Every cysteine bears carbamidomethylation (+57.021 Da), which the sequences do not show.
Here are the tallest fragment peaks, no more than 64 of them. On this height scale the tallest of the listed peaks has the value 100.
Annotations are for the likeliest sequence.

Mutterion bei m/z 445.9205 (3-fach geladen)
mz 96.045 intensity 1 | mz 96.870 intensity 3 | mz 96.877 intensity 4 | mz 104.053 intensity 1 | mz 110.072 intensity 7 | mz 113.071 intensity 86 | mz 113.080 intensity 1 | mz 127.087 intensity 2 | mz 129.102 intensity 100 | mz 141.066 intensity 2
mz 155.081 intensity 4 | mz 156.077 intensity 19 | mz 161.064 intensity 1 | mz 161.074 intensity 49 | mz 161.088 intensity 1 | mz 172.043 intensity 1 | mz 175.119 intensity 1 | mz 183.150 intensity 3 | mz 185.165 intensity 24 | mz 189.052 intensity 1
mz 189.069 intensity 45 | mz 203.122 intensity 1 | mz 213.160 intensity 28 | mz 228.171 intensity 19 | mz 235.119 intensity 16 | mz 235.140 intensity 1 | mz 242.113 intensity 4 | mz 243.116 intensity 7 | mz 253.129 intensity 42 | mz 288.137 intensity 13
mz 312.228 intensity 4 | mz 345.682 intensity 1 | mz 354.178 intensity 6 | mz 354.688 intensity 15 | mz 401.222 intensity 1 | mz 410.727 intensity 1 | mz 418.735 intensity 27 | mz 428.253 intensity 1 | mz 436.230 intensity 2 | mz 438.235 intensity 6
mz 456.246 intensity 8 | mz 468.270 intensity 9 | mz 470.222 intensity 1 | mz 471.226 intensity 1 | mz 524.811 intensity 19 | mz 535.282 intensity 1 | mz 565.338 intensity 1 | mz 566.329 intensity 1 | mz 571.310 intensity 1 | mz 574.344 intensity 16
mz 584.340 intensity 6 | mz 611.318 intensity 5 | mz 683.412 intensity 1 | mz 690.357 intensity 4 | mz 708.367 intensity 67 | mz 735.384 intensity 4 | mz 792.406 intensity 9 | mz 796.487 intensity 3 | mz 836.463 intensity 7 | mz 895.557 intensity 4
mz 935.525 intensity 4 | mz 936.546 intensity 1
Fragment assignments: 156.077 = y1; 253.129 = y2; 354.178 = y3; 611.318 = y6; 708.367 = y7; 354.688 = y7 2+; 836.463 = y8; 418.735 = y8 2+; 935.525 = y9; 468.270 = y9 2+; 524.811 = y10 2+; 574.344 = y11 2+; 189.069 = b2; 288.137 = b3; 401.222 = b4; 235.119 = y2-H2O; 690.357 = y7-H2O; 345.682 = y7-H2O 2+; 565.338 = y11-H2O 2+; 161.074 = a2; 127.087 = PG-CO internal; 155.081 = PG internal; 185.165 = VL-CO internal; 213.160 = VL internal; 228.171 = VK internal; 242.113 = PGS internal; 312.228 = VLV internal; 456.246 = PGSIT internal; 104.053 = imm. M; 110.072 = imm. H
Interpretation: GMVLVKPGSITPH [0.99]
Molecular formula: C60H102N16O16S | Monoisotopic mass: 1334.7380 Da | Share of listed intensity explained: 64% | Order not fixed by the main ion series: G1-M2, G8-I10

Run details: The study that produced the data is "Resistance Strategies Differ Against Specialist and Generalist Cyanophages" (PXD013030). Recorded for this sample: organism: Synechococcus; treatment: cyanophage infection. Cleaved with trypsin. Mass spectrometer: Q Exactive. Fragmentation method: HCD.